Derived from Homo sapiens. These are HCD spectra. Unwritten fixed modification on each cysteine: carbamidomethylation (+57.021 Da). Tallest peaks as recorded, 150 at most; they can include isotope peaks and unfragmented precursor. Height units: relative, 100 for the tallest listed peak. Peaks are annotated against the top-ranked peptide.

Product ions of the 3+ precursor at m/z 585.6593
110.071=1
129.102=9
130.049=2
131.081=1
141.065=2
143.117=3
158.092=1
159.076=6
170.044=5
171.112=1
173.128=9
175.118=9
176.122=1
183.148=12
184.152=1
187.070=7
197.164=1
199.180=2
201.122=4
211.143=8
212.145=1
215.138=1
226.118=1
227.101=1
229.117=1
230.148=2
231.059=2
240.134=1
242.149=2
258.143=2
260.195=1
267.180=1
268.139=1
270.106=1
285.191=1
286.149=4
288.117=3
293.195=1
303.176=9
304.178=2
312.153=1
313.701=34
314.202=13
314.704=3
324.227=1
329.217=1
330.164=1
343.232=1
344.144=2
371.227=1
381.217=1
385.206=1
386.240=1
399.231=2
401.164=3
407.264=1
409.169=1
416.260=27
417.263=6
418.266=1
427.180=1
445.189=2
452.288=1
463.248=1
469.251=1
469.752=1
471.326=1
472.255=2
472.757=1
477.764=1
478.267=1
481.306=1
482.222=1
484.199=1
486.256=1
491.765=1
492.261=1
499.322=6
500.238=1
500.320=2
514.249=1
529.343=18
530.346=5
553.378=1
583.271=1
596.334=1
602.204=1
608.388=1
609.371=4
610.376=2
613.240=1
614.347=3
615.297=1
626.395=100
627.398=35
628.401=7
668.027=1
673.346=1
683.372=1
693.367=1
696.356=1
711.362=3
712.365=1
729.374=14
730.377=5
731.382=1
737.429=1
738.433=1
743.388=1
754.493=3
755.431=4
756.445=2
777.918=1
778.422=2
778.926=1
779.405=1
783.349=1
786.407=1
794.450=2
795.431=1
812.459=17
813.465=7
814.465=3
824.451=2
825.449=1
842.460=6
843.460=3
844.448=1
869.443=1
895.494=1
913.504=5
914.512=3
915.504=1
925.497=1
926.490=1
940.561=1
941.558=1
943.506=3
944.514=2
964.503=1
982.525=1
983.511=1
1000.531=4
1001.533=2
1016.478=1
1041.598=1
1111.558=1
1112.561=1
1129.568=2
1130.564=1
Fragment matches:
  175.118 y(1)
  303.176 y(2)
  416.260 y(3)
  529.343 y(4)
  626.395 y(5)
  313.701 y(5)^2
  755.431 y(6)
  812.459 y(7)
  913.504 y(8)
  230.148 b(2)
  329.217 b(3)
  386.240 b(4)
  499.322 b(5)
  614.347 b(6)
  729.374 b(7)
  842.460 b(8)
  943.506 b(9)
  472.255 b(9)^2
  1000.531 b(10)
  1129.568 b(11)
  158.092 y(1)-NH3
  286.149 y(2)-NH3
  399.231 y(3)-NH3
  609.371 y(5)-NH3
  737.429 y(6)-H2O
  794.450 y(7)-H2O
  795.431 y(7)-NH3
  895.494 y(8)-H2O
  481.306 b(5)-H2O
  596.334 b(6)-H2O
  711.362 b(7)-H2O
  824.451 b(8)-H2O
  925.497 b(9)-H2O
  463.248 b(9)-H2O^2
  491.765 b(10)-H2O^2
  1111.558 b(11)-H2O
  471.326 a(5)
  814.465 a(8)
  915.504 a(9)
  131.081 TG-CO internal
  141.065 TG-H2O internal
  143.117 GI-CO internal
  159.076 TG internal
  171.112 GI internal
  173.128 TV-CO internal
  183.148 PL-CO internal
  187.070 GE internal
  201.122 TV internal
  211.143 PL internal
  215.138 LT internal
  227.101 EP internal
  229.117 ID internal
  231.059 DD internal
  240.134 TVG-H2O internal
  242.149 IQ internal
  258.143 TVG internal
  270.106 TGE-H2O internal
  288.117 TGE internal
  312.153 DLT-H2O internal
  324.227 PLI internal
  330.164 DLT internal
  344.144 IDD internal
  371.227 TVGI internal
  385.206 VGID internal
  401.164 GIDD internal
  445.189 DDLT internal
  452.288 PLIQ internal
  176.122 y(1) iso1
  184.152 PL-CO internal iso1
  212.145 PL internal iso1
  304.178 y(2) iso1
  314.202 y(5)^2 iso1
  314.704 y(5)^2 iso2
  417.263 y(3) iso1
  418.266 y(3) iso2
  472.757 b(9)^2 iso1
  500.320 b(5) iso1
  530.346 y(4) iso1
  610.376 y(5)-NH3 iso1
  627.398 y(5) iso1
  628.401 y(5) iso2
  712.365 b(7)-H2O iso1
  730.377 b(7) iso1
  731.382 b(7) iso2
  738.433 y(6)-H2O iso1
  813.465 y(7) iso1
  825.449 b(8)-H2O iso1
  843.460 b(8) iso1
  914.512 y(8) iso1
  944.514 b(9) iso1
  1001.533 b(10) iso1
  1112.561 b(11)-H2O iso1
  1130.564 b(11) iso1
Peptide call: KTVGIDDLTGEPLIQR - 99%
Elemental formula: C76H131N21O26 | Monoisotopic mass: 1753.9574 Da | Intensity explained: 87% | Protein: GTP:AMP phosphotransferase AK3, mitochondrial (AK3, Q9UIJ7) | Residues: 146-161 | Species: Homo sapiens | Residues whose order the peaks leave open: K1-T2